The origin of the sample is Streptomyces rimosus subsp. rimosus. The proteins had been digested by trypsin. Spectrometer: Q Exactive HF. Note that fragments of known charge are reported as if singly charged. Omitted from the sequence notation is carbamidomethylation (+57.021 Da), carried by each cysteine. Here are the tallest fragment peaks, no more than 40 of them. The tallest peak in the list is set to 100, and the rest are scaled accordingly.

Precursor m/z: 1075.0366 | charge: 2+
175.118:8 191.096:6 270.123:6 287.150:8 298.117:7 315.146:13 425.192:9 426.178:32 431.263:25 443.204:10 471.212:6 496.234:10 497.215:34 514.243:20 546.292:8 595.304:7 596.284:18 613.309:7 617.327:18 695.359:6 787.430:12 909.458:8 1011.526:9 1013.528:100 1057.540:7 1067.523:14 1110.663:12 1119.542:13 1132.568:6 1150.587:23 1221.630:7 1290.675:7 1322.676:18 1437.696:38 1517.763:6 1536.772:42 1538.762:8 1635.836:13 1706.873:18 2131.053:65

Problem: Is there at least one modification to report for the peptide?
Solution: No reportable modification.

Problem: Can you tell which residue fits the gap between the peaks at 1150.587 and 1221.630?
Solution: For a gap of 71.043, the match is alanine (A), with residue mass 71.037.

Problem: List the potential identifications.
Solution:
1. QWQAVVDTAHPEAVADGGGIK	firm

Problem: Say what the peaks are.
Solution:
287.150	a2
298.117	b2-NH3
315.146	b2
425.192	b3-H2O
426.178	b3-NH3
431.263	y5
443.204	b3
496.234	b4-H2O
497.215	b4-NH3
514.243	b4
546.292	y6
595.304	b5-H2O
596.284	b5-NH3
613.309	b5
617.327	y7
695.359	b6-NH3
787.430	y9
909.458	y19-NH3 2+
1013.528	y11
1132.568	y12-H2O
1150.587	y12
1221.630	y13
1322.676	y14
1437.696	y15
1536.772	y16
1635.836	y17
1706.873	y18